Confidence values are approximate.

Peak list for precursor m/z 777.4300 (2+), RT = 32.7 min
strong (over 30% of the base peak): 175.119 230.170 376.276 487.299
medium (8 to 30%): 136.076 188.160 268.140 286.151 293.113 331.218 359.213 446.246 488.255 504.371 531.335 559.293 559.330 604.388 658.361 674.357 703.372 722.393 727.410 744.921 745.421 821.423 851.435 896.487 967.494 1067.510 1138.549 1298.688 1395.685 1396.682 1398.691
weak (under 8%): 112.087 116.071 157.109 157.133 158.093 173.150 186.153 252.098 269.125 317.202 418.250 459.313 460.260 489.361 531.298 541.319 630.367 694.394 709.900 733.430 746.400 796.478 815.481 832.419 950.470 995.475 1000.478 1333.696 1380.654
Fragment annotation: 376.276 = y1, 604.388 = y2, 733.430 = y3, 896.487 = y4, 359.213 = b1, 488.255 = b2, 559.293 = b3, 658.361 = b4, 821.423 = b5, 950.470 = b6, 331.218 = a1, 460.260 = a2, 531.298 = a3, 630.367 = a4, 136.076 = imm. Y, 230.170 = tag ion
Call: (tmt)-EEAVYEK(succ)K(tmt), very likely
Modifications: a TMT 6/10/11-plex tag on the N-terminus, succinylation on K7 and a TMT 6/10/11-plex tag on K8
Share of listed intensity explained: 34%
Bond coverage: 7 of 7
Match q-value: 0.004
Protein match: Titin (Ttn, A2ASS6)
Measured neutral mass: 1552.845 Da
Residues whose order the peaks leave open: none

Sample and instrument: Origin (species): Mus musculus. Conditions of this sample: strain: C57BL/6 background; material: tibialis anterior muscle; health: mixed: healthy and Duchenne muscular dystrophy models; multiplexed genotypes: wild type, mdx, mdx52 (3 mice each); fraction: IEF fraction 24. Digestion: trypsin. Instrument: Q Exactive (fragmentation by HCD).